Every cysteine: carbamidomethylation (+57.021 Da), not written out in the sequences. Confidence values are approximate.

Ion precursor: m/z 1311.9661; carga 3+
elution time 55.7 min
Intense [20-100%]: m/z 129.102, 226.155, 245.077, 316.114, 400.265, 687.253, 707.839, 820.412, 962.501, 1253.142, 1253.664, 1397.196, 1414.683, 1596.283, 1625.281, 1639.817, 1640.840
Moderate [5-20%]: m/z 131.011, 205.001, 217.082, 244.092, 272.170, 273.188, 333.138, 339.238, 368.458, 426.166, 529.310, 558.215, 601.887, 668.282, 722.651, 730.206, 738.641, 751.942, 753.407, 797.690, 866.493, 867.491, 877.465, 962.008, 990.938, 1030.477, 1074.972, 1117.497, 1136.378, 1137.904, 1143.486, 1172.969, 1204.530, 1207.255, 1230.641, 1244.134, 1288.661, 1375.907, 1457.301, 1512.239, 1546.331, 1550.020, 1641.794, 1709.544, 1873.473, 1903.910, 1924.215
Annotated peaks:
272.170	y2+
400.265	y3+
529.310	y4+
1030.477	y9+
1117.497	y10+
1204.530	y11+
1414.683	y13+
707.839	y13++
1639.817	y15+
820.412	y15++
962.008	y18++
1253.142	y23++
1288.661	y24++
245.077	b2+
316.114	b3+
558.215	b5+
687.253	b6+
1244.134	y23-H2O++
426.166	b4-H2O+
217.082	a2+
226.155	PK internal
244.092	NE internal
339.238	PLK internal
Proposed peptide: DEAQNEGPATESEAPLKEDGLLPKPLSSGGEEEEKPR
Probability: 90%
PTMs: none; Theoretical neutral mass: 3932.8763 Da; Mass error: +0.0 ppm; Protein match: Cell cycle and apoptosis regulator protein 2 (CCAR2, Q8N163); Measured neutral mass: 3932.876 Da; Order not shown by the fragments: D1-E2, Q4-N5, G7-E13, P15-D19, G20-L22, P23-K24, P25-L26, G29-E33, P36-R37

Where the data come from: Source species: Homo sapiens. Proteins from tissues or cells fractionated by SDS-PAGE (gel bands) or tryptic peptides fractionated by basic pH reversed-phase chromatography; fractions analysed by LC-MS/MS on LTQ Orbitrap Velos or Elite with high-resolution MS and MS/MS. Sample conditions: clinical group: histologically normal; time: adult; material: testis; extract: basic reversed-phase peptide fractionation; method: basic reversed-phase fractionation, LTQ Orbitrap Elite; fraction: 23. The digestion used trypsin. Dissociation method: HCD.